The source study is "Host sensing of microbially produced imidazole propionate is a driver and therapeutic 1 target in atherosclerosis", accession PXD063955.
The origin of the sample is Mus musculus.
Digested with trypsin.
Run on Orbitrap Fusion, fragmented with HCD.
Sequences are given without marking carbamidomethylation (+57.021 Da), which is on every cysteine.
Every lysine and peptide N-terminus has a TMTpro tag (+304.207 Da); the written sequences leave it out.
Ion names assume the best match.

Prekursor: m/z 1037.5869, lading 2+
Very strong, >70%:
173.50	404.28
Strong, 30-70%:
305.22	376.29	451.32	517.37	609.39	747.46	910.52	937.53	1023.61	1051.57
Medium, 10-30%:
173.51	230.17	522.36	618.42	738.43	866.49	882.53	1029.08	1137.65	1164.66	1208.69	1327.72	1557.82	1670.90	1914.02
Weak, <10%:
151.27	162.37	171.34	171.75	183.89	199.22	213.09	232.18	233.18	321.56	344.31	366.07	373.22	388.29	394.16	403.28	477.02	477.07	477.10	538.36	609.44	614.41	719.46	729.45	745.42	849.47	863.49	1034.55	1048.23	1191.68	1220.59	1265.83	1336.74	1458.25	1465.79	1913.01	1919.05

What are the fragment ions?
451.32 is y1 +K | 522.36 is y2 +A | 609.39 is y3 +S | 738.43 is y4 +E | 866.49 is y5 +Q | 937.53 is y6 +A | 1051.57 is y7 +N | 1164.66 is y8 +L | 1327.72 is y9 +Y | 1557.82 is y11 +TE | 1670.90 is y12 +I | 404.28 is b1 +V | 517.37 is b2 +I | 618.42 is b3 +T | 747.46 is b4 +E | 910.52 is b5 +Y | 1023.61 is b6 +L | 1137.65 is b7 +N | 1208.69 is b8 +A | 1336.74 is b9 +Q | 1465.79 is b10 +E | 849.47 is y5-17 | 1034.55 is y7-17 | 729.45 is b4-18 | 376.29 is a1 | 719.46 is a4 | 882.53 is a5 | 1029.08 is prec-17(2+) | 394.16 is internal TEY | 305.22 is intact tag

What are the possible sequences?
VITEYLNAQESAK, confident

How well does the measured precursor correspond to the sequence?
The calculated m/z is 1037.5874, so the error is -0.5 ppm.